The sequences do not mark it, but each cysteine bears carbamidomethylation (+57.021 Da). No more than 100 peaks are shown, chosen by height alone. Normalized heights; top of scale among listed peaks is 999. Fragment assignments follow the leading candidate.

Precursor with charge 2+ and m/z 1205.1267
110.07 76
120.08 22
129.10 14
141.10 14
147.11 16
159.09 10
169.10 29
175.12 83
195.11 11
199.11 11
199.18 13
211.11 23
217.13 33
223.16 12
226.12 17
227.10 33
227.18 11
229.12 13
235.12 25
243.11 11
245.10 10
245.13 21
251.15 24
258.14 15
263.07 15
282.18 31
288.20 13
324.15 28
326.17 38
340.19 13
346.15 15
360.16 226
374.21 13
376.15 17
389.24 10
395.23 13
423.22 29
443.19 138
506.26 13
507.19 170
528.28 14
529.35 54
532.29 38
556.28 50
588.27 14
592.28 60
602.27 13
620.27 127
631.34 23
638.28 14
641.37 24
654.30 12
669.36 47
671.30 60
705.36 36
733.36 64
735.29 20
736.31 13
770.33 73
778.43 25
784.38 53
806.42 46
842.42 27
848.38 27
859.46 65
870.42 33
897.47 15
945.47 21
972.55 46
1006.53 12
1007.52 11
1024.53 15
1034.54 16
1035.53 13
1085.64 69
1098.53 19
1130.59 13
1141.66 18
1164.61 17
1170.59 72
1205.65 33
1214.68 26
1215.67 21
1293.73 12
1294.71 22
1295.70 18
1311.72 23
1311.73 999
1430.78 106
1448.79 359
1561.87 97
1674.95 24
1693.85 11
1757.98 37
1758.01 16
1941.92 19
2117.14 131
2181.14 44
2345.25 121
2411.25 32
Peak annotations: 175.12: y1 +R, 288.20: y2 +I, 529.35: y4 +QL, 859.46: y7 +SNE, 972.55: y8 +L, 1085.64: y9 +L, 1214.68: y10 +E, 1311.73: y11 +P, 1448.79: y12 +H, 1561.87: y13 +L, 1674.95: y14 +L, 2181.14: y18, 229.12: b2 +(+42.01)-SV, 326.17: b3 +P, 588.27: b5 +FD, 735.29: b6 +M(+15.99), 848.38: b7 +L, 1098.53: b9 +LH, 641.37: y5-NH3, 842.42: y7-NH3, 1293.73: y11-H2O, 1294.71: y11-NH3, 1430.78: y12-H2O, 1757.98: y15-CH4SO, 2117.14: y18-CH4SO, 211.11: b2-H2O, 671.30: b6-CH4SO, 784.38: b7-CH4SO, 897.47: b8-CH4SO, 1034.54: b9-CH4SO, 199.11: int(PE-CO), 199.18: int(LL-CO), 217.13: int(PF-CO), 223.16: int(LH-CO), 227.10: int(PE), 227.18: int(LL), 235.12: int(HP), 245.13: int(PF), 251.15: int(LH), 263.07: int(DM(+15.99)), 340.19: int(PEL), 360.16: int(PFD), 374.21: int(M(+15.99)LL), 376.15: int(DM(+15.99)L), 507.19: int(PFDM(+15.99)), 620.27: int(PFDM(+15.99)L), 733.36: int(PFDM(+15.99)LL), 110.07: Imm-H, 120.08: Imm-F
Ranked matches:
1) (+42.01)-SVPFDM(+15.99)LLHPELLSNEQLIR | 99%
Formula: C108H173N27O33S
Precursor error: -0.9 ppm
Intensity explained: 71%
Bond coverage: 14 of 19
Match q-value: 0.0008

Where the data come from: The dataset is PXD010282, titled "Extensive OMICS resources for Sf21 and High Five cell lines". Organisms in this study: Spodoptera frugiperda and Trichoplusia ni. Conditions of this sample: strain: Sf21; material: cells; extract: tryptic peptides, high pH reversed-phase prefractionated; method: MaxQuant Andromeda peak list, HCD FTMS. The protease used was trypsin. Fragments with a clear isotope pattern were recalculated as singly charged ions.